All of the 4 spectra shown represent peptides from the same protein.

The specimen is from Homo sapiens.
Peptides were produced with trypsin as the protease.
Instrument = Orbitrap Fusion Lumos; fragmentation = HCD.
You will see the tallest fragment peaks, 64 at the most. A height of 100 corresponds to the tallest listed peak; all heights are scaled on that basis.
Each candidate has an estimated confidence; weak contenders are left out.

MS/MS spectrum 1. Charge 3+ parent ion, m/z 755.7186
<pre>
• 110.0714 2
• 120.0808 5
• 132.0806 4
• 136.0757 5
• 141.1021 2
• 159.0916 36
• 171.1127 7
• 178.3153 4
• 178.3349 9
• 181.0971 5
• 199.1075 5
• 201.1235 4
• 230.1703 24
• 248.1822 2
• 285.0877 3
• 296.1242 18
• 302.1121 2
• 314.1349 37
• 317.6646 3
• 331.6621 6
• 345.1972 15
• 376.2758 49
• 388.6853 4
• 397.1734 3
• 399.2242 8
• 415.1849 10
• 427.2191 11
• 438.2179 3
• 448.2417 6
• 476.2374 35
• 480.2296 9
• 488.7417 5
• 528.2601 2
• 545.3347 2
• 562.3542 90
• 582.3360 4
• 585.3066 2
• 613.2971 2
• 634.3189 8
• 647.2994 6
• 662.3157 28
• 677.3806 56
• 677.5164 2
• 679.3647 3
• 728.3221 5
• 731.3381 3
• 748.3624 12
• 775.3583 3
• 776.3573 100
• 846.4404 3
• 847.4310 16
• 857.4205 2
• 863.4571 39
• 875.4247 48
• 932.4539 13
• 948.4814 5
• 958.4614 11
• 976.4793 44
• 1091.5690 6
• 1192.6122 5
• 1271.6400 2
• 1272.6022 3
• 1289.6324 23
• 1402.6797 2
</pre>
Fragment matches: {"159.09": "imm. W", "171.11": "int(TP-CO)", "181.10": "int(TP-H2O)", "199.11": "int(TP)", "201.12": "int(VT)", "230.17": "intact tag", "296.12": "int(PTD-H2O)", "302.11": "int(WD)", "314.13": "int(PTD)", "345.20": "b1", "376.28": "y1", "399.22": "int(VTPT)", "415.18": "int(TPTD)", "427.22": "int(PTDL)", "448.24": "a2", "476.24": "b2", "545.33": "y2-NH3", "562.35": "y2", "613.30": "int(PTDLW)", "634.32": "a3", "662.32": "b3", "677.38": "y3", "728.32": "int(PTDLWD)", "748.36": "a4", "776.36": "b4", "846.44": "y4-NH3", "847.43": "a5", "857.42": "b5-H2O", "863.46": "y4", "875.42": "b5", "948.48": "a6", "958.46": "b6-H2O", "976.48": "b6", "1091.57": "y6", "1192.61": "y7", "1402.68": "b10"}
Match: (tmt)-DMWNVTPTDLWDWK(tmt), firm, 99%

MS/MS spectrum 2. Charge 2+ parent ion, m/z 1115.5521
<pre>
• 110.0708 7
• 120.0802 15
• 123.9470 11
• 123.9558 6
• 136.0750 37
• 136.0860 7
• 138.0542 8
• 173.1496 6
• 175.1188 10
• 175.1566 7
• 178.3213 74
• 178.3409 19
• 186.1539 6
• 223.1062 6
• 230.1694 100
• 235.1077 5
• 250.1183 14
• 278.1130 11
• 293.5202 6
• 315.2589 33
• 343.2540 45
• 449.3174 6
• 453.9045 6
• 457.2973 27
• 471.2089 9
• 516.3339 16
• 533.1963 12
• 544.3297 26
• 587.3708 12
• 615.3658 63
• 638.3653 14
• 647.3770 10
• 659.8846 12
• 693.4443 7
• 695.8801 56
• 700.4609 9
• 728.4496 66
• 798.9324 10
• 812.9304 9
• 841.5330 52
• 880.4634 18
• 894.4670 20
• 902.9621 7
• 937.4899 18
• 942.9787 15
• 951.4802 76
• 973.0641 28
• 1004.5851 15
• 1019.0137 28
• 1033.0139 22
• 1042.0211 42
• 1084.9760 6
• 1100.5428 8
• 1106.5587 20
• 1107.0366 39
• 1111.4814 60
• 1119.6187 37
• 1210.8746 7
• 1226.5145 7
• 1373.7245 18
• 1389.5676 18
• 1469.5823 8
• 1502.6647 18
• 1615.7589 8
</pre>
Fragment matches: {"120.08": "imm. F", "136.08": "imm. Y", "230.17": "intact tag", "235.11": "int(FS)", "250.12": "int(YN-CO)", "278.11": "int(YN)", "315.26": "a1", "343.25": "b1", "457.30": "b2", "516.33": "a3", "544.33": "b3", "587.37": "a4", "615.37": "b4", "638.37": "b9++", "695.88": "b10++", "728.45": "b5", "812.93": "b12++", "841.53": "b6", "894.47": "b13++", "942.98": "b14-NH3++", "951.48": "b14++", "1033.01": "b15++", "1106.56": "p-H2O++", "1107.04": "p-NH3++", "1111.48": "y8", "1119.62": "b8", "1226.51": "y9", "1373.72": "b10-NH3", "1389.57": "y10", "1502.66": "y11"}
Match: (tmt)-LNSAIIYDRDFSYNYF, firm, 99%

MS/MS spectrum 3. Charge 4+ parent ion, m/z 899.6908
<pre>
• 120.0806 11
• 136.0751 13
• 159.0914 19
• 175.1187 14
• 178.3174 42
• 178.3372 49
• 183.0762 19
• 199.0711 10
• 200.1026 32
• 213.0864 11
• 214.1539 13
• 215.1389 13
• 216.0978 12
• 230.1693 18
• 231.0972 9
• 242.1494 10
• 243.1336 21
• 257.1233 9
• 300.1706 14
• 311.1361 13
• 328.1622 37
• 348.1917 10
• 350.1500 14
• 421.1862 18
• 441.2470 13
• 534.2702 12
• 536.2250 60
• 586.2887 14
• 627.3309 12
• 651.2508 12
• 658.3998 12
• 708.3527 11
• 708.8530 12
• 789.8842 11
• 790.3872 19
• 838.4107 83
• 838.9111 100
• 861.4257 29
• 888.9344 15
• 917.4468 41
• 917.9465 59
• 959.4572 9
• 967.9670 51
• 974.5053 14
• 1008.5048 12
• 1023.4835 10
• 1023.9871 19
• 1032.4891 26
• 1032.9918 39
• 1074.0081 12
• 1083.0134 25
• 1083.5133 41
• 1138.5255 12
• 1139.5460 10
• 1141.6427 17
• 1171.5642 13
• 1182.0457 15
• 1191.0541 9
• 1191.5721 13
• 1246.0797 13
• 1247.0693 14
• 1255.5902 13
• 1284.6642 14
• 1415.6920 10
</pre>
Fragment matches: {"136.08": "imm. Y", "159.09": "imm. W", "175.12": "y1", "183.08": "b2-NH3", "200.10": "b2", "213.09": "int(TE-H2O)", "214.15": "int(QL-CO)", "215.14": "int(IE-CO)", "216.10": "int(SQ)", "230.17": "intact tag", "231.10": "int(TE)", "242.15": "int(QL)", "243.13": "int(IE)", "257.12": "int(QQ)", "300.17": "int(LW)", "311.14": "b3-NH3", "328.16": "b3", "348.19": "int(YAI)", "350.15": "int(WY)", "421.19": "int(WYA)", "441.25": "b4", "534.27": "int(LWYA)", "536.23": "y4", "586.29": "y7++", "627.33": "b5", "651.25": "y5", "708.35": "y9++", "708.85": "y9++ isotope", "789.88": "y10++", "790.39": "b6", "838.41": "y11++", "838.91": "y11++ isotope", "861.43": "b7", "888.93": "y12++", "917.45": "y13++", "917.95": "y13++ isotope", "959.46": "y14-NH3++", "967.97": "y14++", "974.51": "b8", "1008.50": "y6", "1023.48": "y15-H2O++", "1023.99": "y15-H2O++ isotope", "1032.49": "y15++", "1032.99": "y15++ isotope", "1074.01": "y16-H2O++", "1083.01": "y16++", "1083.51": "y16++ isotope", "1138.53": "y17-NH3++", "1171.56": "y7", "1182.05": "y18-NH3++", "1246.08": "y19-H2O++", "1284.66": "y8", "1415.69": "y9"}
Match: AQQLWYAIIESQTETGTPYMLYK(tmt)DSC(cam)NR, firm, 99%

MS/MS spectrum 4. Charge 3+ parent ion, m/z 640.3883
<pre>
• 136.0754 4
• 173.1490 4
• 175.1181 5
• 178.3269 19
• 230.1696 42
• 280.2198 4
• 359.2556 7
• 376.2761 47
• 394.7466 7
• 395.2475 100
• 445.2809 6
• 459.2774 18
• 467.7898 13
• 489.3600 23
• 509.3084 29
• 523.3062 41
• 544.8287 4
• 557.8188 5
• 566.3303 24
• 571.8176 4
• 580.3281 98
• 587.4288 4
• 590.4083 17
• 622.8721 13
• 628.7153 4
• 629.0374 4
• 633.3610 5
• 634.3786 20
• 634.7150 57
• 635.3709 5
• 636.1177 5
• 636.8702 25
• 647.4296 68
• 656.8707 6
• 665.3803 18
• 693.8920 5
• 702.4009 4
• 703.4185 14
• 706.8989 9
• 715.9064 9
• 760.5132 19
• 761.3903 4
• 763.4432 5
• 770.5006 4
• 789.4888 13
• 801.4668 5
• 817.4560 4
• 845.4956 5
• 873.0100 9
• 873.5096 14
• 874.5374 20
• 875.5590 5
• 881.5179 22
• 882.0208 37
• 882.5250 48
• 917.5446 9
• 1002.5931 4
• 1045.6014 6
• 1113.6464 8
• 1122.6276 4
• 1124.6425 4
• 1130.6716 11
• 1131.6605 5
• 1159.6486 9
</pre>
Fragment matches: {"230.17": "intact tag", "376.28": "y1", "395.25": "b3++", "459.28": "b4++", "489.36": "y2", "523.31": "b5++", "571.82": "b6-NH3++", "580.33": "b6++", "587.43": "b1", "590.41": "y3", "634.72": "p-NH3+++", "636.87": "b7++", "647.43": "y4", "656.87": "b8-NH3++", "665.38": "b8++", "706.90": "b9-H2O++", "715.91": "b9++", "760.51": "y5", "763.44": "b10-H2O++", "789.49": "b3", "917.54": "b4", "1045.60": "b5", "1113.65": "y8-NH3", "1130.67": "y8", "1131.66": "a6", "1159.65": "b6"}
Match: (tmt)-K(tmt)SN(deam)QQNLGTIK(tmt), firm, 98%

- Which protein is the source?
  Ribonucleoside-diphosphate reductase large subunit (RRM1, P23921).

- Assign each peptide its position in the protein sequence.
  LNSAIIYDRDFSYNYF (131-146), AQQLWYAIIESQTETGTPYMLYKDSCNR (386-413), KSNQQNLGTIK (414-424), DMWNVTPTDLWDWK (569-582).

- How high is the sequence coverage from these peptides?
  69 of the 792 residues, or 9%.